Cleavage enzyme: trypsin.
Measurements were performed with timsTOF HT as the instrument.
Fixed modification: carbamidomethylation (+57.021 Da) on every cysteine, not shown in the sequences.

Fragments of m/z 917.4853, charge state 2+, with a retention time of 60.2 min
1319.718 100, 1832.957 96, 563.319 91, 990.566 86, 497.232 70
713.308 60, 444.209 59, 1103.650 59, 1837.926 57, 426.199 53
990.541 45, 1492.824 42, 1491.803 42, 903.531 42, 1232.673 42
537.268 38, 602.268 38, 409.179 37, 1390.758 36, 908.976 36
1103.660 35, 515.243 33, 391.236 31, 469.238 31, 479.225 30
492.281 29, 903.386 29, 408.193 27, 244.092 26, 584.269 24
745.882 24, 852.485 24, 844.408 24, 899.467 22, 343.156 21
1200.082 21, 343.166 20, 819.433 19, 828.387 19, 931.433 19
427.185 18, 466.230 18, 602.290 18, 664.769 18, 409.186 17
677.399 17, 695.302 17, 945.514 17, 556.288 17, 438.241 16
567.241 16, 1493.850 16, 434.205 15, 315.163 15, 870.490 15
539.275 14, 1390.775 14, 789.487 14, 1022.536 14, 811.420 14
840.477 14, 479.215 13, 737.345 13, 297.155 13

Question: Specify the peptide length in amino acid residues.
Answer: Peptide length = 17 residues.

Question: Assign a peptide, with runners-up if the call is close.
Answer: ENVTASEISNLIATFPK [99%]

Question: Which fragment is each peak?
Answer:
ion	m/z
b2	244.09
a3	315.16
b3	343.17
y3	391.24
b4-H2O	426.20
b4-NH3	427.19
b4	444.21
y4	492.28
b5-H2O	497.23
b5	515.24
y5	563.32
b6-H2O	584.27
b6	602.27
b7-H2O	713.31
y7	789.49
b8	844.41
y8	903.53
prec-NH3++	908.98
b9	931.43
y9	990.57
y10	1103.65
y11	1232.67
y12	1319.72
y13	1390.76
y14	1491.80

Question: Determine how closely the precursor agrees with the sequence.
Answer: Error +2.2 ppm vs. calculated m/z 917.4833.

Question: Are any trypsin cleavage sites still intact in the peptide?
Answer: Missed sites: 0.